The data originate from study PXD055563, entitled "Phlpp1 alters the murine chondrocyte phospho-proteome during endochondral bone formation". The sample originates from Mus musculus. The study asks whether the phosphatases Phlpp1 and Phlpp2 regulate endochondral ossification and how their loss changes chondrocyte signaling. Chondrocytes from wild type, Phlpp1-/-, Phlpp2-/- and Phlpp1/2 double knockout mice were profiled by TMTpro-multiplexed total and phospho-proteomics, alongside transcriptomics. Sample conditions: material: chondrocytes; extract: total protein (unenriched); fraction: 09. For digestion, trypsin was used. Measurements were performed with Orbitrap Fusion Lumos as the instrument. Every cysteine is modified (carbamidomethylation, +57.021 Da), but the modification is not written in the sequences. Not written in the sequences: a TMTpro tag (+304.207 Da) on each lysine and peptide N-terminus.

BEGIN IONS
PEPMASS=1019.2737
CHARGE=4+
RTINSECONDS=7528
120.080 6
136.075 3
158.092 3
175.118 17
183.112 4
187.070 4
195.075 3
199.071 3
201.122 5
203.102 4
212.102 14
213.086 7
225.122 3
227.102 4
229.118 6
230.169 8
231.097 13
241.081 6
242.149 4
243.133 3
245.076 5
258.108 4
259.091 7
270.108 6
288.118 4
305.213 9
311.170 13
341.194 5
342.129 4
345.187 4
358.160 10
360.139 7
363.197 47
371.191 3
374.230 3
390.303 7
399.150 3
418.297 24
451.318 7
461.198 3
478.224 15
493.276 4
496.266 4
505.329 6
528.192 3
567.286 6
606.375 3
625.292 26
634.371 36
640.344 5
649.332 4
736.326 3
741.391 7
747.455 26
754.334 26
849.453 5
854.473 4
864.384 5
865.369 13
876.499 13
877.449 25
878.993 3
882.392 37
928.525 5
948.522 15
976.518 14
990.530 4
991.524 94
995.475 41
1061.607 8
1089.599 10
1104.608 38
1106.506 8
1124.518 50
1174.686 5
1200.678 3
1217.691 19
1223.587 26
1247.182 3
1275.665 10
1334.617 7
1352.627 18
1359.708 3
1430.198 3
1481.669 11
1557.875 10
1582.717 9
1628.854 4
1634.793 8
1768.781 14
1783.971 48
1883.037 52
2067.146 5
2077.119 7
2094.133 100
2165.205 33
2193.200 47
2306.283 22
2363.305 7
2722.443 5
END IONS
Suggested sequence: LSELEDLLPSRPEVPNVIGETEEVELQEFDSTR 0.99
Elemental formula: C171[13C]7H286N42[15N]2O64 | Calculated mass: 4073.0653 Da | Protein: DnaJ homolog subfamily A member 2 (Dnaja2, Q9QYJ0) | Organism: Mus musculus | Measured neutral mass: 4073.066 Da | Order not fixed by the main ion series: P9-R11, P12-E13, P15-N16, S31-T32
Peak labels:
* 120.080 = immonium F
* 158.092 = y1-NH3+
* 175.118 = y1+
* 187.070 = int(GE)
* 201.122 = int(DL-CO)
* 203.102 = int(ET-CO)
* 212.102 = int(PN)
* 213.086 = int(ET-H2O)
* 225.122 = int(EL-H2O)
* 227.102 = int(PE)
* 229.118 = int(DL)
* 231.097 = int(ET)
* 241.081 = int(EE-H2O)
* 242.149 = int(LQ)
* 243.133 = int(EL)
* 245.076 = int(ED)
* 258.108 = int(QE)
* 259.091 = int(EE)
* 270.108 = int(GET-H2O)
* 288.118 = int(GET)
* 305.213 = cleaved tag
* 311.170 = int(VPN)
* 341.194 = int(PSR)
* 342.129 = int(ETE-H2O)
* 345.187 = y3-H2O+
* 358.160 = int(LED)
* 360.139 = int(ETE)
* 363.197 = y3+
* 371.191 = int(ELQ)
* 390.303 = a1+
* 418.297 = b1+
* 461.198 = y4-NH3+
* 478.224 = y4+
* 505.329 = b2+
* 567.286 = int(PSRPE)
* 606.375 = a3+
* 625.292 = y5+
* 634.371 = b3+
* 736.326 = y6-H2O+
* 747.455 = b4+
* 754.334 = y6+
* 864.384 = y7-H2O+
* 865.369 = y7-NH3+
* 876.499 = b5+
* 882.392 = y7+
* 991.524 = b6+
* 995.475 = y8+
* 1104.608 = b7+
* 1106.506 = y9-H2O+
* 1124.518 = y9+
* 1217.691 = b8+
* 1223.587 = y10+
* 1334.617 = y11-H2O+
* 1352.627 = y11+
* 1481.669 = y12+
* 1557.875 = b11+
* 1582.717 = y13+
* 1768.781 = y15+
* 1783.971 = b13+
* 1883.037 = b14+
* 2077.119 = b16-NH3+
* 2094.133 = b16+
* 2165.205 = a17+
* 2193.200 = b17+
* 2306.283 = b18+
* 2363.305 = b19+
* 2722.443 = b22+